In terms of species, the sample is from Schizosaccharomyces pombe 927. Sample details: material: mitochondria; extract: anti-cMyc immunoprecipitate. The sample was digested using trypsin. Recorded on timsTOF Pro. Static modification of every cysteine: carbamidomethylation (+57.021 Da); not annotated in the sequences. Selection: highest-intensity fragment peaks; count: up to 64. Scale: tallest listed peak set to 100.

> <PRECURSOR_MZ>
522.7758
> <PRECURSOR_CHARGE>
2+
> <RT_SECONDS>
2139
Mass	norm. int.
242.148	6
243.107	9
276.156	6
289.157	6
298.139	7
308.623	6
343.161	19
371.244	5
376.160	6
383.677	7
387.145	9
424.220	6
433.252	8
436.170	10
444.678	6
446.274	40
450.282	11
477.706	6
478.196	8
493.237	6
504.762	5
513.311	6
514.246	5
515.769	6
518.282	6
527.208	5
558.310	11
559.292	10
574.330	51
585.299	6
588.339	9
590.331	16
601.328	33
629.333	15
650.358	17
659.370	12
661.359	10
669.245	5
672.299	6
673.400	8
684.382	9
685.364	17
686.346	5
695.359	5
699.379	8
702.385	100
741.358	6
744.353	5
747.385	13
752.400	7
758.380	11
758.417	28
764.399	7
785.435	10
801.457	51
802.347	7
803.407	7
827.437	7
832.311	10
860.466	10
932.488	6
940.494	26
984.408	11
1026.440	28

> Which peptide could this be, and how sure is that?
NEVQQLSAR
Probability: 0.99

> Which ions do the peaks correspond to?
{"446.274": "y4", "574.330": "y5", "702.385": "y6", "801.457": "y7", "343.161": "b3", "684.382": "y6-H2O", "685.364": "y6-NH3"}

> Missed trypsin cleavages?
It has none.